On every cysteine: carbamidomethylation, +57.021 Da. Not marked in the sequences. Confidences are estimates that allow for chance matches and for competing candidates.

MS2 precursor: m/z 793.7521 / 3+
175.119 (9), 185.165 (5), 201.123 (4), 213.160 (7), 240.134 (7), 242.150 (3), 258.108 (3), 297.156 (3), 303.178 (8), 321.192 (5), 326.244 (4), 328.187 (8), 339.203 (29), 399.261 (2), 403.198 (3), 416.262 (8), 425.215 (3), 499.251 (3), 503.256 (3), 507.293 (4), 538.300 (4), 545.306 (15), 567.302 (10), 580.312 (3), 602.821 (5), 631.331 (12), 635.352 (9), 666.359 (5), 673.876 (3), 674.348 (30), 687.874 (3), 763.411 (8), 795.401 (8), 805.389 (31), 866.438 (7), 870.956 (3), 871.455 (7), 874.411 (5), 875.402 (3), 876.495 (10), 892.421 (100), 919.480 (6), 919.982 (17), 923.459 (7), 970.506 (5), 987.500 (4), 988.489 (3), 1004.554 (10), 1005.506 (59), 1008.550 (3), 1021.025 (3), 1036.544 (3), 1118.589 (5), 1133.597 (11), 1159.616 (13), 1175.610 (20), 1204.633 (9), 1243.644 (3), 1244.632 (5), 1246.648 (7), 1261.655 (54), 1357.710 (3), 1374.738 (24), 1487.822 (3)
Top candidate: [Gln->pyro-Glu]-QKVPAQQLQEAGILSMEELQR
Estimated confidence: 0.99
Mods: cyclisation to pyroglutamate on the N-terminus | Chemical formula: C102H171N29O34S | Theoretical neutral mass: 2378.2264 Da | Precursor error: +3.4 ppm | Matched intensity: 83% | Backbone bonds with an ion: 18 of 20 | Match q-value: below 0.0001 | Observed mass: 2378.234 Da | Order not shown by the fragments: Q1-K2, P4-A5
Explained peaks:
175.119 9 y1
185.165 5 ?
201.123 4 int. LS
213.160 7 ?
240.134 7 b2
242.150 3 int. QL
258.108 3 int. QE
297.156 3 int. PAQ
303.178 8 y2
321.192 5 b3-H2O
326.244 4 ?
328.187 8 ?
339.203 29 b3
399.261 2 ?
403.198 3 y6++
416.262 8 y3
425.215 3 int. PAQQ
499.251 3 int. QLQE
503.256 3 y8++
507.293 4 b5
538.300 4 int. PAQQL
545.306 15 y4
567.302 10 b10++
580.312 3 ?
602.821 5 b11++
631.331 12 b12++
635.352 9 b6
666.359 5 int. PAQQLQ
673.876 3 ?
674.348 30 y5
687.874 3 b13++
763.411 8 b7
795.401 8 ?
805.389 31 y6
866.438 7 ?
870.956 3 ?
871.455 7 ?
874.411 5 y7-H2O
875.402 3 y7-NH3
876.495 10 b8
892.421 100 y7
919.480 6 ?
919.982 17 ?
923.459 7 ?
970.506 5 ?
987.500 4 y8-H2O
988.489 3 ?
1004.554 10 b9
1005.506 59 y8
1008.550 3 ?
1021.025 3 y18++
1036.544 3 ?
1118.589 5 y9
1133.597 11 b10
1159.616 13 ?
1175.610 20 y10
1204.633 9 b11
1243.644 3 b12-H2O
1244.632 5 b12-NH3
1246.648 7 y11
1261.655 54 b12
1357.710 3 b13-NH3
1374.738 24 b13
1487.822 3 b14

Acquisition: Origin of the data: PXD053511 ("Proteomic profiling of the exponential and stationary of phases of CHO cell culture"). The sample derives from Cricetulus griseus. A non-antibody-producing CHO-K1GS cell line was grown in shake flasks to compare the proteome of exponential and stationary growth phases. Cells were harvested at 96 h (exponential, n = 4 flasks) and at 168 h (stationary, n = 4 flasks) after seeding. For digestion, trypsin was used. Instrument and fragmentation method: Orbitrap Eclipse, HCD.